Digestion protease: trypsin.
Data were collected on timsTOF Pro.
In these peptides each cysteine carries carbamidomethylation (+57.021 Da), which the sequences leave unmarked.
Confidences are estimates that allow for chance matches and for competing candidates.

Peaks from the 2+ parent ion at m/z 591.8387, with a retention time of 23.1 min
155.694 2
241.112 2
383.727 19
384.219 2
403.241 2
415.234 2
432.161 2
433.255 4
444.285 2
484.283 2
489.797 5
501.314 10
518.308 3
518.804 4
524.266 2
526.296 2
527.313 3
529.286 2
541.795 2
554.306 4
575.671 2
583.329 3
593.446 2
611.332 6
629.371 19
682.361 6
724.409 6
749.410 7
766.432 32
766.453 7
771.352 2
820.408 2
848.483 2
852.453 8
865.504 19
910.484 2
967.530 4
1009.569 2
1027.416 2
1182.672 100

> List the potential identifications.
FGIVHQGLGVR
Certainty: 99%
Other candidates: none

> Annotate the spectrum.
383.727 y7²⁺
433.255 y8²⁺
444.285 y4
484.283 y5-NH3
489.797 y9²⁺
501.314 y5
518.308 y10²⁺
554.306 b5
583.329 p-NH3²⁺
629.371 y6
682.361 b6
749.410 y7-NH3
766.432 y7
848.483 y8-NH3
865.504 y8
1182.672 p